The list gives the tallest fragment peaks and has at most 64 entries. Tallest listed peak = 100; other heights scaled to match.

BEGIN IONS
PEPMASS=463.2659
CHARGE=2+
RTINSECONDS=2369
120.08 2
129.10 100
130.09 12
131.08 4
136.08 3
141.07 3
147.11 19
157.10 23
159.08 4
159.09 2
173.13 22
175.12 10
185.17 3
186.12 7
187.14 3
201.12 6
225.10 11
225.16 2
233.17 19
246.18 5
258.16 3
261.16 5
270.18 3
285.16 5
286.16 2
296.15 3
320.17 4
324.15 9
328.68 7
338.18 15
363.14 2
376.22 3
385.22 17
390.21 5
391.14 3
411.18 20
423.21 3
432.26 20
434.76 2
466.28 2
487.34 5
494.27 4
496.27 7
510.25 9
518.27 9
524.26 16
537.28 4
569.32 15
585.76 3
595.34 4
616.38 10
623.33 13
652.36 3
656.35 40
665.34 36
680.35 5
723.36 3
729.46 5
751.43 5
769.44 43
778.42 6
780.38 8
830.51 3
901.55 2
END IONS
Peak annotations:
129.10,a2
130.09,y1-NH3
147.11,y1
157.10,b2
159.09,imm. W
173.13,LS-CO internal
201.12,LS internal
225.10,SH internal
246.18,y2
258.16,WV-CO internal
270.18,b3
285.16,y4 2+
286.16,WV internal
296.15,HW-CO internal
320.17,LSH-H2O internal
324.15,HW internal
328.68,y5 2+
338.18,LSH internal
376.22,y6-H2O 2+
385.22,y6 2+
390.21,b7 2+
411.18,SHW internal
423.21,HWV internal
432.26,y3
434.76,y7 2+
466.28,a5
494.27,b5
510.25,SHWV internal
524.26,LSHW internal
569.32,y4
652.36,a6
656.35,y5
680.35,b6
751.43,y6-H2O
769.44,y6
Best match: GVLSHWVK (0.99)
Modified residues: none; Monoisotopic mass: 924.5181 Da; Explained intensity: 71%; Bond coverage: 7 of 7; Observed mass: 924.517 Da; Order not fixed by the main ion series: none
Another precursor seems to contribute: GTNVDATIEALKR (3+, m/z 463.26): b2 159.08, y1 175.12, y4 487.34, y5 616.38, y6 729.46, y7 830.51, y8 901.55

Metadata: The study's record names Sulfurospirillum multivorans and Sulfurospirillum cavolei NBRC 109482. Sample details: material: cells; extract: crude extract, short SDS gel cleanup. The protein sample was treated with trypsin for digestion. Fragmentation was carried out by HCD, with Orbitrap Fusion as the instrument.